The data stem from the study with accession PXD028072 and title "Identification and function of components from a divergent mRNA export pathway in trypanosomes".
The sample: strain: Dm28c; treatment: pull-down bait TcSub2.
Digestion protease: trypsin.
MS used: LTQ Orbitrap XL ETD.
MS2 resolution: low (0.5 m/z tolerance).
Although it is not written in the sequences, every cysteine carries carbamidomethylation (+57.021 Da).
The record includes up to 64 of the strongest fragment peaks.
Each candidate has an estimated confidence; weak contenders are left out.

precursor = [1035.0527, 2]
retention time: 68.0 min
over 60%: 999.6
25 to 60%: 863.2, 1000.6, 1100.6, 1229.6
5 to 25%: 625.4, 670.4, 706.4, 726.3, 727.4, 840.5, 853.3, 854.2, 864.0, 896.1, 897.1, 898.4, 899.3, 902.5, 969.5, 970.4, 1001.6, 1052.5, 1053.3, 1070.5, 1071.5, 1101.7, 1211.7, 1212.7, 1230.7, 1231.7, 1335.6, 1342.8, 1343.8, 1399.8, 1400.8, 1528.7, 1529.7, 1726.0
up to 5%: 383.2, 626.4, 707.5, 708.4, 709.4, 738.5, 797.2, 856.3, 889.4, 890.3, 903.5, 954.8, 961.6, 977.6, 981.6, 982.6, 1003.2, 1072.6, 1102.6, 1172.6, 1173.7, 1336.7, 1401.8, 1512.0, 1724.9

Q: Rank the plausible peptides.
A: LCAPVEGLETPPVEVLAFK (0.99)

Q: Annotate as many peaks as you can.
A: b6 = 670.4 | y6 = 706.4 | y6+i = 707.5 | b7 = 727.4 | b8 = 840.5 | y16-18^2 = 854.2 | y16^2 = 863.2 | y17^2 = 898.4 | y8 = 902.5 | y8+i = 903.5 | b9 = 969.5 | b9+i = 970.4 | y9-18 = 981.6 | y9-17 = 982.6 | y9 = 999.6 | y9+i = 1000.6 | b10-18 = 1052.5 | b10 = 1070.5 | b10+i = 1071.5 | y10 = 1100.6 | y10+i = 1101.7 | y11-18 = 1211.7 | y11 = 1229.6 | y11+i = 1230.7 | y12 = 1342.8 | y12+i = 1343.8 | y13 = 1399.8 | y13+i = 1400.8 | y14 = 1528.7 | y14+i = 1529.7 | y16 = 1724.9

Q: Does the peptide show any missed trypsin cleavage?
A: Zero.

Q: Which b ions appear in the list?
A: b6, b7, b8, b9 and b10.

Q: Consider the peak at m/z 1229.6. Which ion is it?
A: m/z 1229.6 corresponds to y11, i.e. the last 11 residues (ETPPVEVLAFK), charge 1+.

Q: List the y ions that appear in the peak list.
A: y6, y8, y9, y10, y11, y12, y13, y14, y16 and y17.